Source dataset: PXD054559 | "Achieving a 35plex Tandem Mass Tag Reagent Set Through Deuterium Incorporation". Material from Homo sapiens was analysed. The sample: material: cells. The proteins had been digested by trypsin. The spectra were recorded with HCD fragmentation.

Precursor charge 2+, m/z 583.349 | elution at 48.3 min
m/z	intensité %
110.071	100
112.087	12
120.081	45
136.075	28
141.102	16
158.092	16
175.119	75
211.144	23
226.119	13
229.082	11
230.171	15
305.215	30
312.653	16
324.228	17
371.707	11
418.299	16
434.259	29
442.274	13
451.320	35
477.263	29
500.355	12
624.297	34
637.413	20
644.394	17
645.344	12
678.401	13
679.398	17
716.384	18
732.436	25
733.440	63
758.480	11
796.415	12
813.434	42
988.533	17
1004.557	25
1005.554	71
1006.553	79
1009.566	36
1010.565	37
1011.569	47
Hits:
* (+304.21)-EPLLFSR, 0.55
* (+304.21)-ELPLYAR, 0.20
More than one peptide fits the precursor and some of the fragments.
Precursor neutral mass: 1164.683 Da
Explained peaks (top candidate):
- imm. R-NH3, 112.087
- imm. F, 120.081
- y1-NH3, 158.092
- y1, 175.119
- cleaved tag, 305.215
- b1, 434.259
- b3, 644.394
- y6, 732.436